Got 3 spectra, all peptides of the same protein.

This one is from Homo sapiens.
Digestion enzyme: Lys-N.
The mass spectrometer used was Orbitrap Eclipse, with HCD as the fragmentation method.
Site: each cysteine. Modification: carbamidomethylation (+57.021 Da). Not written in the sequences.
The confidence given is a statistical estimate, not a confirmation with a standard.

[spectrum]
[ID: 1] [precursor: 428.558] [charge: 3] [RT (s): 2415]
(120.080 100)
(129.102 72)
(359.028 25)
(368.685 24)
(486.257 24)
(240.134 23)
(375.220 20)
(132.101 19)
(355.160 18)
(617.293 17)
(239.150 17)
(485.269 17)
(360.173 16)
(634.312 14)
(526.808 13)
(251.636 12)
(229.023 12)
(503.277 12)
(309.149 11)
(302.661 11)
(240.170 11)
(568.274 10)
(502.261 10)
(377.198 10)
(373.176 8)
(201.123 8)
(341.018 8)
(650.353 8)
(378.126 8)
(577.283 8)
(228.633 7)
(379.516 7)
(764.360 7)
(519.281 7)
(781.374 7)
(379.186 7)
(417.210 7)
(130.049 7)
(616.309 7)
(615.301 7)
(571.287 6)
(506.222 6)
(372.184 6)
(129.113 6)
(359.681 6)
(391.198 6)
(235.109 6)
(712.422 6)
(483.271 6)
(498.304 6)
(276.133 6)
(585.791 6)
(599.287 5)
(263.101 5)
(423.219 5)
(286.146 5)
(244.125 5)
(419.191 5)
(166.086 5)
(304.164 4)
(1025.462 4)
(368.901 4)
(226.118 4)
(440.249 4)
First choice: KKFDDFQKDL - very strong
Fragment ions:
ion	m/z
y1+ +L	132.10
y3+ +KD	375.22
y4+ +Q	503.28
y5+ +F	650.35
b2++ +KK	129.10
b5+ +FDD	634.31
b6+ +F	781.37
b6++	391.20
b8++ +QK	519.28
y4-H2O+	485.27
y4-NH3+	486.26
b2-NH3+	240.17
b4-NH3+	502.26
b4-NH3++	251.64
b5-H2O+	616.31
b5-NH3+	617.29
b5-NH3++	309.15
b6-NH3+	764.36
b9-NH3++	568.27
int(FD-CO)	235.11
int(FD)	263.10
int(FQ)	276.13
int(QKD)	372.18
int(FDD)	378.13
int(KFDD)	506.22
imm(F)	120.08

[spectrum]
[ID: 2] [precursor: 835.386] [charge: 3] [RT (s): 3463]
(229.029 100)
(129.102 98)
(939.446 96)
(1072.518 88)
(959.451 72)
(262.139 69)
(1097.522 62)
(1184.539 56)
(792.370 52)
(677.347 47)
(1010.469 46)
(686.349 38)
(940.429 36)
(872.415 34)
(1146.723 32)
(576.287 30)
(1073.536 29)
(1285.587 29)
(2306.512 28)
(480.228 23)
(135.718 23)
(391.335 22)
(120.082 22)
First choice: KDLNSQADSLM(ox)TSSAFDTSQVKD - very strong
Fragment ions:
ion	m/z
y2+ +KD	262.14
y6+	677.35
y7+ +D	792.37
y8+ +F	939.45
y9+ +A	1010.47
y10+ +S	1097.52
y11+ +S	1184.54
y12+ +T	1285.59
b6+	686.35
b8+ +AD	872.42
b9+ +S	959.45
b9++	480.23
b10+ +L	1072.52
imm(F)	120.08

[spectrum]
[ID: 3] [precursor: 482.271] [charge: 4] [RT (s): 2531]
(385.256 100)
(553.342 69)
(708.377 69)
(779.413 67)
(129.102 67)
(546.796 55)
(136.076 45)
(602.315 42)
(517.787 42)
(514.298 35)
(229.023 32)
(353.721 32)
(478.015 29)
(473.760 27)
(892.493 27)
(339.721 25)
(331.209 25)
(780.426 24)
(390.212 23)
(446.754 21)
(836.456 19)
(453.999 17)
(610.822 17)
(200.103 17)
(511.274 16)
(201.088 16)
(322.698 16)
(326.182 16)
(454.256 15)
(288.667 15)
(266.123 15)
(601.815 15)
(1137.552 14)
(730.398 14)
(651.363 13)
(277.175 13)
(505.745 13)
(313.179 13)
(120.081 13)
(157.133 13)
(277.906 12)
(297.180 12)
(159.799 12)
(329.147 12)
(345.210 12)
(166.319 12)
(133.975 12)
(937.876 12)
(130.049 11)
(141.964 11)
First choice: KKHQALQAEIAGHEPRI - very strong
Fragment ions:
ion	m/z
y3+ +PRI	385.26
y4+ +E	514.30
y5+ +H	651.36
y5++	326.18
y6+ +G	708.38
y7+ +A	779.41
y7++	390.21
y8+ +I	892.49
y8++	446.75
y9++ +E	511.27
y10++ +A	546.80
y11++ +Q	610.82
b2++ +KK	129.10
b5++ +HQA	297.18
b6++ +L	353.72
b9++ +QAE	517.79
y11-H2O++	601.82
b5-NH3++	288.67
b6-NH3++	345.21
precursor-NH3++++	478.02
int(QA)	200.10
int(AE)	201.09
int(HQ)	266.12
int(QAE)	329.15

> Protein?
Spectrin alpha chain, non-erythrocytic 1 (SPTAN1, Q13813).